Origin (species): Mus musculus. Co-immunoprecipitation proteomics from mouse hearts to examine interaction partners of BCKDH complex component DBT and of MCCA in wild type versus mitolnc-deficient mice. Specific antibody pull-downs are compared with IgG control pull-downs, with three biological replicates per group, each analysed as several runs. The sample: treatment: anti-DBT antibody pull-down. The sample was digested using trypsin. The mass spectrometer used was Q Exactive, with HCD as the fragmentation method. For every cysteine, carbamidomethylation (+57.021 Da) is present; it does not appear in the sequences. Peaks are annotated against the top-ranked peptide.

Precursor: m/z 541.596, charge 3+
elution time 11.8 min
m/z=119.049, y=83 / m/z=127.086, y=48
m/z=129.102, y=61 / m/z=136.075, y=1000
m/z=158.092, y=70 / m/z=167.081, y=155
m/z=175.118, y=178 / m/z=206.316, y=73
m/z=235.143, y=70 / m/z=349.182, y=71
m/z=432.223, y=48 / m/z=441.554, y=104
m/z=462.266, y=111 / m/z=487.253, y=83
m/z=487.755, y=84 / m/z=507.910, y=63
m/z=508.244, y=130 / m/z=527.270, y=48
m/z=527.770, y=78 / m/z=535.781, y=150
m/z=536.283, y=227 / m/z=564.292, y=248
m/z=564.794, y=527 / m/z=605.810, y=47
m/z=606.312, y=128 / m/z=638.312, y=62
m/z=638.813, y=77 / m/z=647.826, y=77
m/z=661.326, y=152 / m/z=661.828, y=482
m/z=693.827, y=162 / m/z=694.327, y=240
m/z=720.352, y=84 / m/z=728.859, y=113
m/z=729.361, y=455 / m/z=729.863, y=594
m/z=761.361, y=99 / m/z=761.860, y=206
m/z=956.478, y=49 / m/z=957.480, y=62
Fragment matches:
136.075,Imm-Y
158.092,y1-NH3
175.118,y1
235.143,a2
349.182,y3
462.266,y4
487.253,y8²⁺
487.755,y8²⁺ isotope
508.244,y13³⁺
527.270,y9-NH3²⁺
527.770,y9-NH3²⁺ isotope
535.781,y9²⁺
536.283,y9²⁺ isotope
564.292,y10²⁺
564.794,y10²⁺ isotope
720.352,y6
761.860,y13²⁺
956.478,y8-NH3
957.480,y8-NH3 isotope
Best hit: VYTMGPPREELSSR isolated at M+1 (moderate)
Neutral mass: 1621.766 Da (M+1 peak)